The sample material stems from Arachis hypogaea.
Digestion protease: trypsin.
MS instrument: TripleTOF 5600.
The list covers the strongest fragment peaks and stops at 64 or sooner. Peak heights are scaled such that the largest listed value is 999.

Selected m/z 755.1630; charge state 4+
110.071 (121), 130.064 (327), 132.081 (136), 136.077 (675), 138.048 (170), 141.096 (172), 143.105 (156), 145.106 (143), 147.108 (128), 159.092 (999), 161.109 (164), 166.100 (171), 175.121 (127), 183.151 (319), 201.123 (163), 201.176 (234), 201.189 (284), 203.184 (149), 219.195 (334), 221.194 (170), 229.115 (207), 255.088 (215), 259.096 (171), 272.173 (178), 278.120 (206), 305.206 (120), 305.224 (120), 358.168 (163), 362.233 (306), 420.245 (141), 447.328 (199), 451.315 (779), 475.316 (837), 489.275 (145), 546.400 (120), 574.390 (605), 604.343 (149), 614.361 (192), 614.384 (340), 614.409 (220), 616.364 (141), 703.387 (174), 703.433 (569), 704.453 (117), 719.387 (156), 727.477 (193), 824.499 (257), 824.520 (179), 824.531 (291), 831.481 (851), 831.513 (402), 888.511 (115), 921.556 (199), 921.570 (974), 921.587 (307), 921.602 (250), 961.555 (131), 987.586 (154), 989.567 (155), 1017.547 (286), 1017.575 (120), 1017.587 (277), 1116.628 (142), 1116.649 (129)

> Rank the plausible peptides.
(itraq8)-GLVEQWVEVEAYNFQPPIYK(itraq8)
Confidence: 0.99

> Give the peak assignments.
136.08	Y immonium
159.09	W immonium
362.23	b1
447.33	a2
451.32	y1
475.32	b2
546.40	a3
574.39	b3
614.38	y2
703.43	b4
727.48	y3
824.52	y4
831.48	b5
921.57	y5
989.57	a6
1017.58	b6
1116.63	b7

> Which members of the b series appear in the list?
b1, b2, b3, b4, b5, b6 and b7.